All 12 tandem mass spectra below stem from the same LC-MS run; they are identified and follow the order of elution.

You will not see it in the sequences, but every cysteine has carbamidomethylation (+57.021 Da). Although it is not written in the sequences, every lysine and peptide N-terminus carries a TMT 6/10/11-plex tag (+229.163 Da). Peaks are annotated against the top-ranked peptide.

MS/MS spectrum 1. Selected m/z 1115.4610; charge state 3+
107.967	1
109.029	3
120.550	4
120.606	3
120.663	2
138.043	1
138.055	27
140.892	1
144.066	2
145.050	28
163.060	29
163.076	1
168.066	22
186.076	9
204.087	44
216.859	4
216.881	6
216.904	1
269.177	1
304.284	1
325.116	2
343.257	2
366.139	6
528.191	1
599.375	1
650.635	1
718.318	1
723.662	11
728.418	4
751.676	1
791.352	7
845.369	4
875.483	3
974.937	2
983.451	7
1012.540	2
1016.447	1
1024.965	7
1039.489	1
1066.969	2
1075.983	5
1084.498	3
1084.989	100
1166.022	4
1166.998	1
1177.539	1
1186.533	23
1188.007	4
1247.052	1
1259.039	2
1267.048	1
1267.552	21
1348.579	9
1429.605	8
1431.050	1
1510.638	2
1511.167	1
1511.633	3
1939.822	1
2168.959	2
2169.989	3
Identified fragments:
343.257: b1 +L
599.375: b3 +QQ
728.418: b4 +E
875.483: b5 +F
1012.540: b6 +H
138.055: ox HexNAc fragment
144.066: ox HexNAc fragment
168.066: ox HexNAc-2H2O
186.076: ox HexNAc-H2O
204.087: ox HexNAc
366.139: ox HexHexNAc
528.191: ox Hex2HexNAc
723.662: Y1^3
791.352: Y2^3
845.369: Y3^3
983.451: Y0^2
1084.989: Y1^2
1186.533: Y2^2
1267.552: Y3^2
1348.579: Y4^2
1429.605: Y5^2
2168.959: Y1
Assignment: LQQEFHCCGSN[+1378.4757]NSR (prob. 0.90)
Formula: C128[13C]4H211N28[15N]O67S2 | Organism: Rattus norvegicus | Observed mass: 3343.361 Da | Residues the ladder does not order: C7-R14

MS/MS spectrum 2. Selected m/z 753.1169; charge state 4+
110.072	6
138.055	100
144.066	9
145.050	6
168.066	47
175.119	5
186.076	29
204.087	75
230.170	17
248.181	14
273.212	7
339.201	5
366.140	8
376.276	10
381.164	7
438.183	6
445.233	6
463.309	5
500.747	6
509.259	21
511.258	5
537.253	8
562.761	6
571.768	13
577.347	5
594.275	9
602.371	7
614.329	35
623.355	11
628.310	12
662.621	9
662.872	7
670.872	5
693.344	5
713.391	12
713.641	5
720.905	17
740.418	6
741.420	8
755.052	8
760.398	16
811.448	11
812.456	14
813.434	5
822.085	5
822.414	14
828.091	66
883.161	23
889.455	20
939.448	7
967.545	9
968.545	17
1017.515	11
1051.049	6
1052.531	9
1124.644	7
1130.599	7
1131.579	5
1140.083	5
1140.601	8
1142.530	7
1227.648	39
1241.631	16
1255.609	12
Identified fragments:
175.119: y1 +R
623.355: y5
889.455: y7 +HE
445.233: y7^2
1017.515: y8 +Q
509.259: y8^2
1130.599: y9 +I
1227.648: y10 +P
614.329: y10^2
670.872: y11^2 +L
939.448: b6
1052.531: b7 +L
500.747: y8-17^2
1131.579: b8-18
138.055: ox HexNAc fragment
144.066: ox HexNAc fragment
168.066: ox HexNAc-2H2O
186.076: ox HexNAc-H2O
204.087: ox HexNAc
366.140: ox HexHexNAc
760.398: Y0^3
828.091: Y1^3
1140.083: Y0^2
1241.631: Y1^2
339.201: int PIQ
110.072: immonium H
230.170: whole tag
Assignment: HEN[+730.2644]NTNLPIQHEFSLTR (prob. 0.90)
Formula: C124[13C]4H202N31[15N]O51 | Organism: Rattus norvegicus | Observed mass: 3008.438 Da | Residues the ladder does not order: H1-N6, H11-E12, F13-T16

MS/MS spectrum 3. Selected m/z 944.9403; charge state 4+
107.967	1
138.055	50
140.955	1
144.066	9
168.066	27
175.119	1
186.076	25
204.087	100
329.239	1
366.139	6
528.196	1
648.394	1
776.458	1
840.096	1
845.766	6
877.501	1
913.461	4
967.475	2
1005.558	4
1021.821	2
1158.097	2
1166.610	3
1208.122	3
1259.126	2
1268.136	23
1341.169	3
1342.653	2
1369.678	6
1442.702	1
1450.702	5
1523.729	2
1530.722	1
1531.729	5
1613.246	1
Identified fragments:
175.119: y1 +R
329.239: b1 +V
648.394: b4 +FTA
776.458: b5 +Q
877.501: b6 +T
1005.558: b7 +Q
138.055: ox HexNAc fragment
144.066: ox HexNAc fragment
168.066: ox HexNAc-2H2O
186.076: ox HexNAc-H2O
204.087: ox HexNAc
366.139: ox HexHexNAc
528.196: ox Hex2HexNAc
845.766: Y1^3
913.461: Y2^3
967.475: Y3^3
1166.610: Y0^2
1268.136: Y1^2
1341.169: Y1+Fuc^2
1369.678: Y2^2
1442.702: Y2+Fuc^2
1450.702: Y3^2
1531.729: Y4^2
Assignment: VFTAQTQPHEEQLN[+1444.5339]GTFR (prob. 0.90)
Formula: C156[13C]4H251N32[15N]O71 | Observed mass: 3775.732 Da | Residues the ladder does not order: F2-A4, P8-F17

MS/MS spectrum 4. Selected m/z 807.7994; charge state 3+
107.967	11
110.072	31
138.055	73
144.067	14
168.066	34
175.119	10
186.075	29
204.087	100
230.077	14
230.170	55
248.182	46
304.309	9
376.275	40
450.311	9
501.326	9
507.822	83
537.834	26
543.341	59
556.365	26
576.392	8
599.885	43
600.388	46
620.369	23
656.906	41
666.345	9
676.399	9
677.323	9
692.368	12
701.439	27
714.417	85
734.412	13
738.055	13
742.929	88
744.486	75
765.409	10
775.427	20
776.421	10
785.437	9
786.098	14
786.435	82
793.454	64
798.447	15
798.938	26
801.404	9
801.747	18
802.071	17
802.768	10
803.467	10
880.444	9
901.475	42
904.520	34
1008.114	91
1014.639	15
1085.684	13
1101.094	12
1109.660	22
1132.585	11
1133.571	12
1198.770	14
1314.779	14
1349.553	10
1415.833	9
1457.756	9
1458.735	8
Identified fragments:
376.275: y1 +K
576.392: y3 +TV
744.486: y5 +PA
1314.779: y11
1415.833: y12 +T
501.326: b3 +TVA
600.388: b4 +V
701.439: b5 +T
138.055: ox HexNAc fragment
144.067: ox HexNAc fragment
168.066: ox HexNAc-2H2O
186.075: ox HexNAc-H2O
204.087: ox HexNAc
1008.114: Y0^2
1109.660: Y1^2
230.170: whole tag
Assignment: TVAVTPGTTTLPATVK plus O-linked sugar of composition HexNAc2 (+406.159 Da), site not determined (prob. 0.90)
Observed mass: 2420.376 Da

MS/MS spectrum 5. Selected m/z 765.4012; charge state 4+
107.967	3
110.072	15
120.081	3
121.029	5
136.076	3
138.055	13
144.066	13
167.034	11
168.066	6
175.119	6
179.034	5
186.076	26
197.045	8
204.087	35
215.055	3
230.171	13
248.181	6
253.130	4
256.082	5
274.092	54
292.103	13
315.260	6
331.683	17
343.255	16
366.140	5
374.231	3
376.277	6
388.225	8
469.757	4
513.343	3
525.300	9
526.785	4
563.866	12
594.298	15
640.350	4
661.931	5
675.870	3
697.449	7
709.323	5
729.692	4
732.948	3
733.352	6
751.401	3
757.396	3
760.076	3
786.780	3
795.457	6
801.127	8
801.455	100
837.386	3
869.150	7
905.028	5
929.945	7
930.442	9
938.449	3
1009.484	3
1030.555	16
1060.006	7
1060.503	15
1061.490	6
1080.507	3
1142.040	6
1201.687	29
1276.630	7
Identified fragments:
175.119: y1 +R
594.298: y5
709.323: y6 +D
837.386: y7 +Q
1080.507: y10 +AAT
1276.630: y12 +PV
1030.555: y17^2
343.255: b1 +I
513.343: b5^2
563.866: b6^2 +T
661.931: b8^2 +PV
697.449: b9^2 +A
905.028: b13^2
315.260: a1
138.055: ox HexNAc fragment
144.066: ox HexNAc fragment
168.066: ox HexNAc-2H2O
186.076: ox HexNAc-H2O
204.087: ox HexNAc
274.092: ox NeuAc-H2O
292.103: ox NeuAc
366.140: ox HexHexNAc
801.455: Y0^3
869.150: Y1^3
1201.687: Y0^2
120.081: immonium F
230.171: whole tag
Assignment: IPEKVTPVAATQDGFTNR, carrying O-linked sugar of composition HexNAc1Hex1NeuAc1 (+656.228 Da) at an undetermined site (prob. 0.90)
Observed mass: 3057.576 Da

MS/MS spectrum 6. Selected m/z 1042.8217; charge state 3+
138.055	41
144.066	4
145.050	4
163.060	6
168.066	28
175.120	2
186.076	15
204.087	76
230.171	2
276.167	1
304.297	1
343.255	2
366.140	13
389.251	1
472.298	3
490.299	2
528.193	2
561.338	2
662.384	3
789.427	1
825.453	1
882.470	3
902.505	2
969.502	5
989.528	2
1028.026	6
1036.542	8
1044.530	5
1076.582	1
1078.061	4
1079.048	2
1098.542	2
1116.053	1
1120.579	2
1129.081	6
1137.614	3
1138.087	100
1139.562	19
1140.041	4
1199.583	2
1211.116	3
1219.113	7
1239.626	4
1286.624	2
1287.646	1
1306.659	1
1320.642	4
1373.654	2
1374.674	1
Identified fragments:
175.120: y1 +R
276.167: y2 +T
389.251: y3 +L
490.299: y4 +T
561.338: y5 +A
662.384: y6 +T
825.453: y7 +Y
882.470: y8 +G
969.502: y9 +S
1098.542: y10 +E
1199.583: y11 +T
1286.624: y12 +S
1373.654: y13 +S
343.255: b1 +L
472.298: b2 +E
138.055: ox HexNAc fragment
144.066: ox HexNAc fragment
168.066: ox HexNAc-2H2O
186.076: ox HexNAc-H2O
204.087: ox HexNAc
366.140: ox HexHexNAc
528.193: ox Hex2HexNAc
1036.542: Y0^2
1138.087: Y1^2
1239.626: Y2^2
1320.642: Y3^2
230.171: whole tag
Assignment: LENLSSTESGYTATLTR carrying about 1054 Da of N-glycan of unsettled composition (prob. 0.90)
Observed mass: 3125.443 Da

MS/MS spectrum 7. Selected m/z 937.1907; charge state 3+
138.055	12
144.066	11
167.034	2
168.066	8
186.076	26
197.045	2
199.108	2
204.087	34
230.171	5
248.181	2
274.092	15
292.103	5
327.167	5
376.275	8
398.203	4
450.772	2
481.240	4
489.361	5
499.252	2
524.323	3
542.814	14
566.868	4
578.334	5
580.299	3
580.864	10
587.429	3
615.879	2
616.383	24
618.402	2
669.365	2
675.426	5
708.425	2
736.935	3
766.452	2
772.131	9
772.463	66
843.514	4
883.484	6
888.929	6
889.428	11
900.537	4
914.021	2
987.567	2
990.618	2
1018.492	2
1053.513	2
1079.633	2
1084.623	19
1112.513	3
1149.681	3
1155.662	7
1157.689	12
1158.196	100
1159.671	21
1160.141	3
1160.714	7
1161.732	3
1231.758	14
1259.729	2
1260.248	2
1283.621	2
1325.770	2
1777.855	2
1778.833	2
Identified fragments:
376.275: y1 +K
489.361: y2 +L
618.402: y3 +E
675.426: y4 +G
843.514: y6 +PA
900.537: y7 +G
450.772: y7^2
987.567: y8 +S
1084.623: y9 +P
542.814: y9^2
1155.662: y10 +A
578.334: y10^2
1325.770: y12 +GI
587.429: b1 +K
990.618: b4 +FQQ
524.323: b5^2 +G
1160.714: b6 +I
580.864: b6^2
1231.758: b7 +A
616.383: b7^2
708.425: b9^2 +PS
736.935: b10^2 +G
914.021: b14^2
138.055: ox HexNAc fragment
144.066: ox HexNAc fragment
168.066: ox HexNAc-2H2O
186.076: ox HexNAc-H2O
204.087: ox HexNAc
274.092: ox NeuAc-H2O
292.103: ox NeuAc
772.463: Y0^3
1158.196: Y0^2
1259.729: Y1^2
230.171: whole tag
Assignment: KFQQGIAPS[+494.1748]GPAGELK (prob. 0.90)
Formula: C116[13C]12H208N25[15N]3O41 | Organism: Rattus norvegicus | Observed mass: 2808.550 Da | Residues the ladder does not order: F2-Q4, P11-A12

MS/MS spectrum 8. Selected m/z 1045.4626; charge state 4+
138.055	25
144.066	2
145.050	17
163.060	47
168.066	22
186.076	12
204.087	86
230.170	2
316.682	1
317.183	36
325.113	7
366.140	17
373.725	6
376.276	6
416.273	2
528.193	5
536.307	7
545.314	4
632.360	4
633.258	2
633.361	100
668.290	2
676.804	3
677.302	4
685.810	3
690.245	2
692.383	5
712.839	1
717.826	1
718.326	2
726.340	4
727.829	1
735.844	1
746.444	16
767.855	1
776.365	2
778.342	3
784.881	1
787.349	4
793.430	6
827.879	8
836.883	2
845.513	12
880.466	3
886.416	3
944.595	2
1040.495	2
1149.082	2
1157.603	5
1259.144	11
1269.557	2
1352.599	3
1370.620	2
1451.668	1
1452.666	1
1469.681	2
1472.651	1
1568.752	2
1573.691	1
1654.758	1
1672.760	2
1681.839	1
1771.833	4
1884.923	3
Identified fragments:
376.276: y1 +K
536.307: y2 +C
633.361: y3 +P
317.183: y3^2
746.444: y4 +I
373.725: y4^2
845.513: y5 +V
416.273: b2 +SV
545.314: b3 +E
692.383: b4 +F
793.430: b5 +T
880.466: b6 +S
1040.495: b7 +C
1269.557: b9 +ND
1370.620: b10 +T
1469.681: b11 +V
1568.752: b12 +V
1681.839: b13 +I
1352.599: b10-18
1451.668: b11-18
1452.666: b11-17
138.055: ox HexNAc fragment
144.066: ox HexNAc fragment
168.066: ox HexNAc-2H2O
186.076: ox HexNAc-H2O
204.087: ox HexNAc
366.140: ox HexHexNAc
528.193: ox Hex2HexNAc
1157.603: Y0^2
1259.144: Y1^2
230.170: whole tag
Assignment: SVEFTSCN[+1864.6342]DTVVIPCK (prob. 0.90)
Formula: C164[13C]8H282N24[15N]2O87S2 | Organism: Rattus norvegicus | Observed mass: 4177.821 Da | Residues the ladder does not order: S1-V2, N8-D9

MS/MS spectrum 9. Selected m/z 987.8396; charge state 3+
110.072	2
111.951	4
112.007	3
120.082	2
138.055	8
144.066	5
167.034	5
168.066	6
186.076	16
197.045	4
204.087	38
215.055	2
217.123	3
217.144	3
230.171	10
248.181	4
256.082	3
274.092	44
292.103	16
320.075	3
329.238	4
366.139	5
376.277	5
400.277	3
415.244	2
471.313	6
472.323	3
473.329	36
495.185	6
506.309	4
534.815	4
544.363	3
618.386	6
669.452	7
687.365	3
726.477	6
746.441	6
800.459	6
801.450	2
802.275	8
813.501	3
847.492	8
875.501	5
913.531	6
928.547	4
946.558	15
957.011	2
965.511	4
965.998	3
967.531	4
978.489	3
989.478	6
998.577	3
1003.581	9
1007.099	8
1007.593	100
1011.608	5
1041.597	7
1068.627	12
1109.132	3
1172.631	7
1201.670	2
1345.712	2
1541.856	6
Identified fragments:
376.277: y1 +K
473.329: y2 +P
669.452: y4 +PV
726.477: y5 +G
813.501: y6 +S
1011.608: y8 +PT
506.309: y8^2
1068.627: y9 +G
534.815: y9^2
329.238: b1 +V
400.277: b2 +A
471.313: b3 +A
618.386: b4 +F
746.441: b5 +Q
847.492: b6 +T
946.558: b7 +V
1003.581: b8 +G
1201.670: b10 +PT
1345.712: b12 +SG
1541.856: b14 +PV
928.547: b7-18
138.055: ox HexNAc fragment
144.066: ox HexNAc fragment
168.066: ox HexNAc-2H2O
186.076: ox HexNAc-H2O
204.087: ox HexNAc
274.092: ox NeuAc-H2O
292.103: ox NeuAc
366.139: ox HexHexNAc
1007.593: Y0^2
1109.132: Y1^2
120.082: immonium F
230.171: whole tag
Assignment: VAAFQTVGPTSGPVPK, carrying O-linked sugar of composition HexNAc1Hex1NeuAc2 (+947.323 Da) at an undetermined site (prob. 0.90)
Observed mass: 2960.497 Da

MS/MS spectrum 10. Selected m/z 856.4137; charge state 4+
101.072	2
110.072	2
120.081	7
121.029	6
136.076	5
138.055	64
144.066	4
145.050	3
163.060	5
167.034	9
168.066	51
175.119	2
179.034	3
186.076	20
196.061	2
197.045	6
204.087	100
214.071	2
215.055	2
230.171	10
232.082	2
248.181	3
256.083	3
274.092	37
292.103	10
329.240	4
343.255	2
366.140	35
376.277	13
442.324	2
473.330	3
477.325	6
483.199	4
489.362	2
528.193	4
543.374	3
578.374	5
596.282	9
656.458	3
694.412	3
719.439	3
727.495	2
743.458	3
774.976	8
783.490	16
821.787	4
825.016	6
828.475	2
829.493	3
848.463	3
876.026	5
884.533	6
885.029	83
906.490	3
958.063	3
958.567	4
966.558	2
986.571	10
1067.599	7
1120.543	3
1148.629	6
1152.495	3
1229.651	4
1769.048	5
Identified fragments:
376.277: y1 +K
477.325: y2 +T
578.374: y3 +T
329.240: b1 +V
442.324: b2 +L
543.374: b3 +T
656.458: b4 +L
727.495: b5 +A
138.055: ox HexNAc fragment
144.066: ox HexNAc fragment
168.066: ox HexNAc-2H2O
186.076: ox HexNAc-H2O
204.087: ox HexNAc
274.092: ox NeuAc-H2O
292.103: ox NeuAc
366.140: ox HexHexNAc
528.193: ox Hex2HexNAc
783.490: Y0^2
885.029: Y1^2
958.063: Y1+Fuc^2
986.571: Y2^2
1067.599: Y3^2
1148.629: Y4^2
1229.651: Y5^2
1769.048: Y1
120.081: immonium F
230.171: whole tag
958.567: Y1+Fuc^2 isotope
Assignment: VLTLAN[+1856.6556]FTTK (prob. 0.90)
Formula: C138[13C]8H242N18[15N]2O71 | Organism: Rattus norvegicus | Observed mass: 3421.626 Da | Residues the ladder does not order: N6-F7

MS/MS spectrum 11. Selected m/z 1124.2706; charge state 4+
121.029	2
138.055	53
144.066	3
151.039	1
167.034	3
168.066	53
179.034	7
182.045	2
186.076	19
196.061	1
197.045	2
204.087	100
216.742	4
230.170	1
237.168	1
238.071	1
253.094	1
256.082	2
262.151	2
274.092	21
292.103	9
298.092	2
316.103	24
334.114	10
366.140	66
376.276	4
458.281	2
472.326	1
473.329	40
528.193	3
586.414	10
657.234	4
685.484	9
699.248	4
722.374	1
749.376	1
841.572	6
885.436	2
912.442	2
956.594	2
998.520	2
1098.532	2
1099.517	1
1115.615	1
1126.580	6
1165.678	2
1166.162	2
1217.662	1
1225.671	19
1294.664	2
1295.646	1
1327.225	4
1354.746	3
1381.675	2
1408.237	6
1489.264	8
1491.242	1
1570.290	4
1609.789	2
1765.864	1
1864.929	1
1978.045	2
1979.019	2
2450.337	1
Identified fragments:
376.276: y1 +K
473.329: y2 +P
237.168: y2^2
586.414: y3 +L
685.484: y4 +V
841.572: y6 +GV
956.594: y7 +D
458.281: b2 +LD
138.055: ox HexNAc fragment
144.066: ox HexNAc fragment
168.066: ox HexNAc-2H2O
186.076: ox HexNAc-H2O
204.087: ox HexNAc
274.092: ox NeuAc-H2O
292.103: ox NeuAc
366.140: ox HexHexNAc
528.193: ox Hex2HexNAc
657.234: ox HexHexNAcNeuAc
998.520: Y4^3
1408.237: Y2+Fuc^2
230.170: whole tag
Assignment: LDNTSM[+15.9949]STVIDGVVLPK plus an N-glycan near 2231 Da; its composition is open (prob. 0.90)
Observed mass: 4493.053 Da

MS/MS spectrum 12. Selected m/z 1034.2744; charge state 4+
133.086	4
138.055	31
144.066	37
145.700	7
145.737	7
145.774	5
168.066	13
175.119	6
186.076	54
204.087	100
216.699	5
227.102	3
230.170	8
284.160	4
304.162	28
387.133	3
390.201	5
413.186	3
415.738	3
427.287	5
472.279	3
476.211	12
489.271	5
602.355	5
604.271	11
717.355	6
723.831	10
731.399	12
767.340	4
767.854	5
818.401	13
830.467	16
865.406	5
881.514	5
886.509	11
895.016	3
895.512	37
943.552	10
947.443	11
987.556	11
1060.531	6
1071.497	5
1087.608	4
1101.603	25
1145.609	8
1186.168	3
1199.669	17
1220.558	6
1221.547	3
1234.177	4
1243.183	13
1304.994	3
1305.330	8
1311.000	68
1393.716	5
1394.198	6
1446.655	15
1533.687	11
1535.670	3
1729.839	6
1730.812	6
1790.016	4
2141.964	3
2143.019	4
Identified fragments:
175.119: y1 +R
304.162: y2 +E
476.211: y4 +GD
604.271: y5 +Q
717.355: y6 +L
818.401: y7 +T
947.443: y8 +E
1060.531: y9 +L
1220.558: y10 +C
1446.655: y12 +PE
723.831: y12^2
1533.687: y13 +S
865.406: y15^2 +PV
1071.497: y19^2
390.201: b1 +C
489.271: b2 +V
602.355: b3 +L
731.399: b4 +E
830.467: b5 +V
943.552: b6 +I
1145.609: b8 +SD
1790.016: b12
895.512: b12^2
987.556: b14^2 +PS
1101.603: b16^2 +PM
1199.669: b18^2 +PV
1243.183: b19^2 +S
886.509: b12-18^2
1234.177: b19-18^2
138.055: ox HexNAc fragment
144.066: ox HexNAc fragment
168.066: ox HexNAc-2H2O
186.076: ox HexNAc-H2O
204.087: ox HexNAc
1311.000: Y0^3
227.102: int PE
284.160: int PVS
387.133: int PEC
413.186: int PSPM
230.170: whole tag
Assignment: CVLEVISDSLSKPSPMPVSPECLETLQGDER + O-linked sugar of composition HexNAc1 (+203.079 Da) (site open) (prob. 0.90)
Observed mass: 4133.068 Da

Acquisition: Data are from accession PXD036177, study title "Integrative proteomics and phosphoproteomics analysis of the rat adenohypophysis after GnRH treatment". This sample is of Rattus norvegicus origin. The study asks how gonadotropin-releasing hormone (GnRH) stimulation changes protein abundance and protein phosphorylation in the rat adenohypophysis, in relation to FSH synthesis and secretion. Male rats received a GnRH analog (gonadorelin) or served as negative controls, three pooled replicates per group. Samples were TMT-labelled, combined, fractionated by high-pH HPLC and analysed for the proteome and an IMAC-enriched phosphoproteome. The sample: material: adenohypophysis; multiplexed conditions: negative control and GnRH (gonadorelin) treated. Digestion: trypsin. The spectra come from Q Exactive HF, and fragmentation was by HCD.